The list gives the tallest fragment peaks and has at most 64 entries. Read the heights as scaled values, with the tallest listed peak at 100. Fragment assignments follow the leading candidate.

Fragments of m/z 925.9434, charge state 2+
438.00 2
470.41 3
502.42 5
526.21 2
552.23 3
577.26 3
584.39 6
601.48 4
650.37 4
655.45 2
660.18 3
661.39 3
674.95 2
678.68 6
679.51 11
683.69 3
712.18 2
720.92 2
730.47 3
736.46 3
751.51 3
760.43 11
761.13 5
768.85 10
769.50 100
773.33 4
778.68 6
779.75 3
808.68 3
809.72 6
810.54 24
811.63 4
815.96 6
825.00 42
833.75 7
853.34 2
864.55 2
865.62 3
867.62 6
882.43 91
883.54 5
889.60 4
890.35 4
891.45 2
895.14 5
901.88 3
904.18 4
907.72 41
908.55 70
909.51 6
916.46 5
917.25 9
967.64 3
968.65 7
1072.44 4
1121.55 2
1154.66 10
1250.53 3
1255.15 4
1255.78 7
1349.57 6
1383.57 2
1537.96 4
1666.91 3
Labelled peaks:
502.42  y4
601.48  y5 +V
730.47  y6 +E
867.62  y7 +H
968.65  y8 +T
1154.66  y9 +W
1255.78  y10 +T
1537.96  y13 +PGQ
769.50  y13++
1666.91  y14 +E
882.43  y15++ +P
883.54  b8
1121.55  b10 +TH
584.39  y5-NH3
760.43  y13-H2O++
825.00  y14-H2O++
679.51  b7-H2O
865.62  b8-H2O
967.64  b9-NH3
917.25  precursor-H2O++
Interpretation: SPEPGQTWTHEVFSSR[+6.0201], confident
Modifications: a heavy SILAC label on R16
Formula: C75[13C]6H117N23O27
Calculated monoisotopic mass: 1849.8691 Da
Precursor error: +1.7 ppm
Explained intensity: 53%
Measured neutral mass: 1849.872 Da

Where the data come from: Organism(s): Mus musculus. Sample conditions: strain: TtT/GF; material: cultured cells; silac mix: vehicle (light) and SB431542 TGFβ receptor I inhibitor (heavy); fraction: fraction 8. Digested with trypsin. Which instrument? LTQ Orbitrap. Fragment m/z values are accurate only to about 0.5.